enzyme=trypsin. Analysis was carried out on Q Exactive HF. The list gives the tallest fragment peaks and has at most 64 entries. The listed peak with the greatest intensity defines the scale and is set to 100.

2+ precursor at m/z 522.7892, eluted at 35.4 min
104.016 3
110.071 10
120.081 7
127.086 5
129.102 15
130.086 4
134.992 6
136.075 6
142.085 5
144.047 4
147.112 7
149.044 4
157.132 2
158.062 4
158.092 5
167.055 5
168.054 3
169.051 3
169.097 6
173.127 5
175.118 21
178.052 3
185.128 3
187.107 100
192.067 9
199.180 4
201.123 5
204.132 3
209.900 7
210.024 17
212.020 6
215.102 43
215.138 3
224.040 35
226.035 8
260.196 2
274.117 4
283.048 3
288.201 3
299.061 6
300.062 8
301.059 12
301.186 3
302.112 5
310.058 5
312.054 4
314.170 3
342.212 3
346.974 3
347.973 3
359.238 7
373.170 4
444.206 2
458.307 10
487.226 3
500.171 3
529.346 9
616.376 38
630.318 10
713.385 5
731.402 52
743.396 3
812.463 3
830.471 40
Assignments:
175.118,y1
288.201,y2
359.238,y3
458.307,y4
529.346,y5
616.376,y6
731.402,y7
830.471,y8
215.102,b2
314.170,b3
158.092,y1-NH3
342.212,y3-NH3
713.385,y7-H2O
812.463,y8-H2O
187.107,a2
157.132,internal AL-CO
185.128,internal AL
373.170,internal VDSA
Assignment: DVVDSAVALR 99%
Mods: none
Elemental formula: C44H77N13O16
Calculated mass: 1043.5611 Da
Precursor mass error: +2.6 ppm
Intensity explained: 56%
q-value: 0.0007